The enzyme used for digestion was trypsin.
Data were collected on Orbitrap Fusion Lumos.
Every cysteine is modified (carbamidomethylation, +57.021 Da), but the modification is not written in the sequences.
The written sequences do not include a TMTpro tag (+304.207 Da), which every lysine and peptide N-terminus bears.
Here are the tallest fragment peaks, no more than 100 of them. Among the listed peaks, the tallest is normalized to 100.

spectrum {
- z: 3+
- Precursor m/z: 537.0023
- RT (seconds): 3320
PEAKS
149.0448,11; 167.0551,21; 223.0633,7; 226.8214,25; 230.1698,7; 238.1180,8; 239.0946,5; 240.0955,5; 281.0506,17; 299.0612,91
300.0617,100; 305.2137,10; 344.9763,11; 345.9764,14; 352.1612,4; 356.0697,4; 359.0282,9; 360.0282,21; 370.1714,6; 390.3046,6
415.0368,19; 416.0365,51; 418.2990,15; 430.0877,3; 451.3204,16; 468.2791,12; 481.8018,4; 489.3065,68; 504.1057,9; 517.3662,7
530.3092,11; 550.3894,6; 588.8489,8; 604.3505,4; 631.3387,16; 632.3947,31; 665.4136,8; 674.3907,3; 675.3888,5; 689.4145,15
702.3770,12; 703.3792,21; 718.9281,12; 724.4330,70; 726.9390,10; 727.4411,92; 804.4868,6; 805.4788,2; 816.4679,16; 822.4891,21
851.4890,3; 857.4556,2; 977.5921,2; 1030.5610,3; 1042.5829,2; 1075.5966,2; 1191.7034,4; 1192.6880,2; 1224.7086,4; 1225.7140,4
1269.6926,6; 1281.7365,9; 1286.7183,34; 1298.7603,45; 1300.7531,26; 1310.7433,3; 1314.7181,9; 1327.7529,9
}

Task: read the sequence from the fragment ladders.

Converting the precursor at m/z 537.0023 (3+) to neutral mass gives 1607.985 Da.

With water plus a proton (19.018) as the starting point, the y ladder from the C-terminus reads:
y1 451.3204: +432.3026 = K(+304.21)
y2 550.3894: +99.0690 = V
y3 665.4136: +115.0242 = D
y ion 1191.7034: +526.2898 = a gap of unknown composition
From the last y ion to the intact peptide (MH+): 417.29 = L/I with the terminal +304.21

b ions: N-terminus first, starting mass one proton (1.007):
b1 418.2990: +417.2917 = L/I with the terminal +304.21
b2 517.3662: +99.0672 = V
b3 632.3947: +115.0285 = D
b4 689.4145: +57.0198 = G

Across the two ladders, b 689.4145 to the complement of y 665.4136: 255.17 = a mass that would fit R + V

Putting the steps together: LVDG<255.17>DVK. This is not a full sequence. Leu and Ile weigh the same, so both are written L.

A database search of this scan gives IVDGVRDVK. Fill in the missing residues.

- VR: calculated 255.170, observed 255.17
Whole peptide: calculated 1607.986 Da, measured 1607.985.

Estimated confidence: confident
Explained peaks:
mz,ion
305.2137,whole tag
390.3046,a1
418.2990,b1
451.3204,y1
489.3065,y6^2
517.3662,b2
530.3092,b7^2
550.3894,y2
632.3947,b3
665.4136,y3
689.4145,b4
804.4868,y4-NH3
1042.5829,b7-NH3
1075.5966,y7-NH3
1191.7034,y8